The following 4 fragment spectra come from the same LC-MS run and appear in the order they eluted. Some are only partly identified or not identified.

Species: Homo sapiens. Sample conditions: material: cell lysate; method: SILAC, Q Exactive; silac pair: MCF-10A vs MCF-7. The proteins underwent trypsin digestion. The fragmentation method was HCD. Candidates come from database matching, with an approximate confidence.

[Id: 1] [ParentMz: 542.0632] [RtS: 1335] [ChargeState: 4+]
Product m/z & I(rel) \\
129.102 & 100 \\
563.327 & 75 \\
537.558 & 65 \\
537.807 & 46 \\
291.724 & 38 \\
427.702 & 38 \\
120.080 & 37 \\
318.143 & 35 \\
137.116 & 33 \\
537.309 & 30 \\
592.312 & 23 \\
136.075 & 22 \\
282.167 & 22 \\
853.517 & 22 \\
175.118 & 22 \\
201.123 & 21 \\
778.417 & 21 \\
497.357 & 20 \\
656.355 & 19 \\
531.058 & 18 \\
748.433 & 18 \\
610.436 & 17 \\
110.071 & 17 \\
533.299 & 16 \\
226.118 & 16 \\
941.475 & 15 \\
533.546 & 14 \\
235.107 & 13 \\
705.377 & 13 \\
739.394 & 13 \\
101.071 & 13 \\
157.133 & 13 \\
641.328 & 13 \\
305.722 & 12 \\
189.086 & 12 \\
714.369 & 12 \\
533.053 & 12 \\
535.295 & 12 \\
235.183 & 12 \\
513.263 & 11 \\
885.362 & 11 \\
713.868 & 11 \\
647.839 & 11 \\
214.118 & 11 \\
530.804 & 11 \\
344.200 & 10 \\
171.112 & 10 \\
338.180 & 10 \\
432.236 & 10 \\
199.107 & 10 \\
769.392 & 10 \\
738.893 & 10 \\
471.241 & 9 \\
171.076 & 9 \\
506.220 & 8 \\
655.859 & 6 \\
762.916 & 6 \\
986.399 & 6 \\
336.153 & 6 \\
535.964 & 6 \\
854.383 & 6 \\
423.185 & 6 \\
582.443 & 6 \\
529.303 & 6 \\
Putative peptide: KRLVIQDKNKYNTPKYR at M+1
Estimated probability: 90%
Chemical formula: C97H162N30O26; Intensity explained: 44%
Fragment assignments:
- y4+, 563.327
- p-NH3++++, 537.558
- p-NH3++++ isotope, 537.807
- p-H2O++++, 537.309
- y9++, 592.312
- Imm-Y, 136.075
- y4++, 282.167
- b7+, 853.517
- y1+, 175.118
- y6+, 778.417
- b4+, 497.357
- y10++, 656.355
- b5+, 610.436
- y7+, 941.475
- Imm-Q, 101.071
- b5++, 305.722
- y11++ isotope, 714.369
- y8++, 535.295
- y11++, 713.868
- y10-NH3++, 647.839
- y2+, 338.180
- y12-NH3++, 769.392
- y7++, 471.241
- a5+, 582.443

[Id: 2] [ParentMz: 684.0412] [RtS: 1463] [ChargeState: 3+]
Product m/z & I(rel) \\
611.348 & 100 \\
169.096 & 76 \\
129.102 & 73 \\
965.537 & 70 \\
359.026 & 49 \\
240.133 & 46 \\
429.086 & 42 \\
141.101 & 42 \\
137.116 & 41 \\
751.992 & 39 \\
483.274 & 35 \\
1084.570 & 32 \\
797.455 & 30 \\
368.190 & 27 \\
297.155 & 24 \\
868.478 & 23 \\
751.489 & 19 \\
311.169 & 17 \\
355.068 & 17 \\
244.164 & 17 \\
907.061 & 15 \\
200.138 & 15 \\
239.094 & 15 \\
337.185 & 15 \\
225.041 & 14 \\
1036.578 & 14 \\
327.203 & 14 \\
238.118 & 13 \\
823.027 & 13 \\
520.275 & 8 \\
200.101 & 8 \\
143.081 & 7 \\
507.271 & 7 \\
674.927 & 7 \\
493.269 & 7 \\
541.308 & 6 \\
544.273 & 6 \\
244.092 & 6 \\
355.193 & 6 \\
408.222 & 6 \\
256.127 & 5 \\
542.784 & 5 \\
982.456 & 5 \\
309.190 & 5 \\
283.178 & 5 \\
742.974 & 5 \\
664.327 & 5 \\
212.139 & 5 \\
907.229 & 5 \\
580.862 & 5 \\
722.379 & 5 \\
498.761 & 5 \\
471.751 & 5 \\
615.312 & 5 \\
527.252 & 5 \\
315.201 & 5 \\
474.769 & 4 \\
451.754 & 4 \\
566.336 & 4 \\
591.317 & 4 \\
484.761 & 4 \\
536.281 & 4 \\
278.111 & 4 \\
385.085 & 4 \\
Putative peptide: AKDQTKAQAAAPASVPAQAPK at M+1
Estimated probability: 90%
Chemical formula: C88H149N27O29; Intensity explained: 52%
Fragment assignments:
- y6+, 611.348
- y1-H2O+, 129.102
- y10+, 965.537
- int(AAP), 240.133
- y10++, 483.274
- b11+, 1084.570
- y8+, 797.455
- int(PAQA), 368.190
- b3-H2O+, 297.155
- y9+, 868.478
- int(AAAP), 311.169
- y2+, 244.164
- b2+, 200.138
- y11+, 1036.578
- int(PAS-H2O), 238.118
- b10++, 507.271
- b5+, 544.273
- int(PASV), 355.193
- int(PAS), 256.127
- b11++, 542.784
- b10-NH3++, 498.761
- b9++, 471.751
- b5-NH3+, 527.252
- y3+, 315.201
- b12++, 591.317

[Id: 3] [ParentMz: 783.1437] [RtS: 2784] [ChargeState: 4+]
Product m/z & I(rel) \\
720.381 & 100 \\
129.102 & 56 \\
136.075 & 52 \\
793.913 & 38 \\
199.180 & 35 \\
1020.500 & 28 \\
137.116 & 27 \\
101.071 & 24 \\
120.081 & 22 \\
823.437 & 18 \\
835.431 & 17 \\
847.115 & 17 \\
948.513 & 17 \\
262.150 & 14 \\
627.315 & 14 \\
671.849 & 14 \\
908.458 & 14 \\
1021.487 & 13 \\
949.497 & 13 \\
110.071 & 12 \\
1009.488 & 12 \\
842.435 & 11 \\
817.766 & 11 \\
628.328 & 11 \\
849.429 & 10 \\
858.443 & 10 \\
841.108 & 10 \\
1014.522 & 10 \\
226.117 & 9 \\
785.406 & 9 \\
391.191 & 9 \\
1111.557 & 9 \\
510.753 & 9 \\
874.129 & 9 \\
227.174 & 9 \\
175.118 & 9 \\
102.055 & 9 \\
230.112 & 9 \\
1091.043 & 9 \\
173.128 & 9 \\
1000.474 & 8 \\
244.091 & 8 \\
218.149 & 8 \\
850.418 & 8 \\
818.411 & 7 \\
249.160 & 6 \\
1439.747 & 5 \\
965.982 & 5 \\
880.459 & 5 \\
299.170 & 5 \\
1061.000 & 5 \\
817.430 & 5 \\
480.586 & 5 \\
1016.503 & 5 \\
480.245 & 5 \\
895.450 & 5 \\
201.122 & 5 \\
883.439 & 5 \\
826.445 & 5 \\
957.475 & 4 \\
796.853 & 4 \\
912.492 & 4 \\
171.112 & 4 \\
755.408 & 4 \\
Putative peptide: KTPQGPPEIYSDTQFPSLQSTAKHVESR at M+1
Estimated probability: 90%
Chemical formula: C137H214N38O46; Intensity explained: 59%
Fragment assignments:
- y13++, 720.381
- Imm-Y, 136.075
- y14++, 793.913
- Imm-Q, 101.071
- Imm-F, 120.081
- b8+, 835.431
- b9+, 948.513
- y2+, 262.150
- y5+, 627.315
- y12++, 671.849
- y16++, 908.458
- Imm-H, 110.071
- y18++, 1009.488
- y11++, 628.328
- y15-NH3++, 849.429
- y9+, 1014.522
- int(PQ), 226.117
- y14-NH3++, 785.406
- y3+, 391.191
- b10+, 1111.557
- y1+, 175.118
- Imm-E, 102.055
- int(TQ), 230.112
- y19++, 1091.043
- int(SL-CO), 173.128
- y18-H2O++, 1000.474
- b8-NH3+, 818.411
- y13+, 1439.747
- y17++, 965.982
- y13+++, 480.586
- int(SL), 201.122
- y7+, 826.445
- y17-NH3++, 957.475
- y6+, 755.408

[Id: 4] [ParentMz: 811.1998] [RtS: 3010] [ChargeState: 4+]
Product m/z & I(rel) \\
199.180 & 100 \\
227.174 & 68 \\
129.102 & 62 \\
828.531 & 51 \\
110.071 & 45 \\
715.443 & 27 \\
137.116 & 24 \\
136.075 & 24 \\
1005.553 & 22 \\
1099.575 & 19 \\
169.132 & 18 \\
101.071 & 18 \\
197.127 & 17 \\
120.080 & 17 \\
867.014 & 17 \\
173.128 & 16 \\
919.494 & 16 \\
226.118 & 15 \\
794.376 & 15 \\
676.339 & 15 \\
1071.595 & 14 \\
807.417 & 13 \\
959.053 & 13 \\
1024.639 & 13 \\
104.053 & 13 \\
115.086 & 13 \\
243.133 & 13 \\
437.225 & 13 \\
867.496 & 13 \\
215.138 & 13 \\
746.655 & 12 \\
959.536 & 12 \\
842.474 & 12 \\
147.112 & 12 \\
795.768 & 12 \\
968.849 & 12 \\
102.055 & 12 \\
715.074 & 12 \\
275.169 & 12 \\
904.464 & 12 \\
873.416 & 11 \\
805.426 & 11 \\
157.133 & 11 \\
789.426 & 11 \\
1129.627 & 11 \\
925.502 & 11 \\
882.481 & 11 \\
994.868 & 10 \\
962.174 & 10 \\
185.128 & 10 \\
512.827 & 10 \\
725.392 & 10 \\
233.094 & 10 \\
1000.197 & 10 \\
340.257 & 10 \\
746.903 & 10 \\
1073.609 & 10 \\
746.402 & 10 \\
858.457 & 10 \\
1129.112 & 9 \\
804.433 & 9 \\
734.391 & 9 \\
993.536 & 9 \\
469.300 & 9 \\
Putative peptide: LILEQMQKDPQALSEHLKN[Deamidated]PVIAQKIQK
Estimated probability: 60%
Not ruled out: LILEQMQKDPQ[Deamidated]ALSEHLKNPVIAQKIQK (prob. 25%)
Fragment assignments, assuming the first:
- a2+, 199.180
- b2+, 227.174
- y1-H2O+, 129.102
- y7+, 828.531
- Imm-H, 110.071
- y6+, 715.443
- b9+, 1099.575
- int(PV-CO), 169.132
- Imm-Q, 101.071
- int(PV), 197.127
- int(PQ), 226.118
- y9+, 1024.639
- Imm-M, 104.053
- int(LE), 243.133
- y15++, 867.496
- int(LE-CO), 215.138
- y1+, 147.112
- Imm-E, 102.055
- y19+++, 715.074
- y2+, 275.169
- b21+++, 805.426
- int(AL-CO), 157.133
- y20++, 1129.627
- y23+++, 882.481
- int(AL), 185.128
- y9++, 512.827
- b3+, 340.257
- b4+, 469.300